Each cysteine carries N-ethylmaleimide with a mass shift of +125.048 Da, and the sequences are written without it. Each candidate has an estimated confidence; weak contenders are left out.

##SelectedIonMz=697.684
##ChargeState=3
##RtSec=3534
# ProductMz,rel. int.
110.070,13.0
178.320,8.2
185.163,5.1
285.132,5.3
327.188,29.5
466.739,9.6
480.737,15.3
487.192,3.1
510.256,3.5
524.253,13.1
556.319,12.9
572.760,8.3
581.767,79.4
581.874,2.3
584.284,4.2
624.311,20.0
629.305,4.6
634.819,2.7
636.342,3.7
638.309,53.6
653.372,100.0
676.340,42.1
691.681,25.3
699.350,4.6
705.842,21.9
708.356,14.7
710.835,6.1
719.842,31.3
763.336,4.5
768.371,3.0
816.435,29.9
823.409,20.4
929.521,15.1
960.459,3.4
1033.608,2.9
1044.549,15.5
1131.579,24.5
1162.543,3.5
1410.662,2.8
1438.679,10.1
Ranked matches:
1. RQYLDFHSDLYPPVNAR (confidence 99%)
PTMs: none
Calculated monoisotopic mass: 2090.0334 Da
Explained intensity: 87%
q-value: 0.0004
Residues whose order the peaks leave open: R1-D5, P13-R17
Fragment ions:
- 110.070: imm H
- 285.132: int. FH
- 327.188: y6++
- 480.737: b7++
- 487.192: int. DFHS
- 524.253: b8++
- 556.319: y5
- 572.760: b9-H2O++
- 581.767: b9++
- 629.305: b10-H2O++
- 634.819: y11++
- 636.342: y6-NH3
- 638.309: b10++
- 653.372: y6
- 676.340: b5
- 691.681: prec-H2O+++
- 699.350: y12-H2O++
- 708.356: y12++
- 710.835: b11-H2O++
- 719.842: b11++
- 768.371: b12++
- 816.435: y7
- 823.409: b6
- 929.521: y8
- 960.459: b7
- 1044.549: y9
- 1131.579: y10
- 1438.679: b11

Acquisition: Organisms in this study: Yarrowia lipolytica and Rhodotorula toruloides. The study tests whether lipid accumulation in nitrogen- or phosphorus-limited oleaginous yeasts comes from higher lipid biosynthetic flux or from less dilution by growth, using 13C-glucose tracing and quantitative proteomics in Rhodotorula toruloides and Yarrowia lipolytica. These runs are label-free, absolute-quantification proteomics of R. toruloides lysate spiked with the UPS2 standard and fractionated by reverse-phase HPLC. The sample: strain: IFO0880; material: cells; method: label-free data-dependent acquisition, Orbitrap Fusion Lumos. Proteolytic enzyme: trypsin. Fragmentation mode: HCD.